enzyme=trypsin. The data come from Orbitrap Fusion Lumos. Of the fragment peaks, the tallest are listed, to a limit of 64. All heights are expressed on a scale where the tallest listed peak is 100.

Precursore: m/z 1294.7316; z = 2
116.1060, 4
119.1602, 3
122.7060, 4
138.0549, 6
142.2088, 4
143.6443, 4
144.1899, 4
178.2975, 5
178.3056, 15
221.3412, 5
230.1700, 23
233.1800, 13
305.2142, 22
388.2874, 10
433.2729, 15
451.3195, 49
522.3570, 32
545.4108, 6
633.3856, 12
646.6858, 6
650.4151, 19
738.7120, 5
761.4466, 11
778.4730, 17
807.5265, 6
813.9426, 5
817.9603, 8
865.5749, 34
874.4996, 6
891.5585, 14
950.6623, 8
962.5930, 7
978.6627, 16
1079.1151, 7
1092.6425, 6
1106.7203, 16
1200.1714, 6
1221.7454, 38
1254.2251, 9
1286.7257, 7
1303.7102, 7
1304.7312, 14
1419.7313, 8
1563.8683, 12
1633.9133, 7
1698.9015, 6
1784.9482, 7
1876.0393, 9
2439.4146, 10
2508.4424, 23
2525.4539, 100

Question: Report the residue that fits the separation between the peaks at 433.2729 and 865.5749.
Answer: Peak-to-peak difference 432.3020; matches lysine (K) with a TMTpro tag, residue mass 432.3021.

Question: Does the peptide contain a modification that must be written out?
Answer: Yes; a TMTpro tag on the N-terminus, a TMTpro tag on K2, oxidation on M6 and a TMTpro tag on K14.

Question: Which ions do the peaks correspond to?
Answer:
mz,ion
451.3195,y1
522.3570,y2
650.4151,y3
778.4730,y4
891.5585,y5
962.5930,y6
433.2729,b1
865.5749,b2
978.6627,b3
1106.7203,b4
1221.7454,b5
813.9426,b8++
633.3856,y3-NH3
761.4466,y4-NH3
1303.7102,y9-CH4SO
1633.9133,b9-CH4SO
950.6623,a3
305.2142,cleaved tag

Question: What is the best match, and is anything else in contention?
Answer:
1. [+304.2071]-QK[+304.2071]LQDM[+15.9949]EEALQQAK[+304.2071] [confident]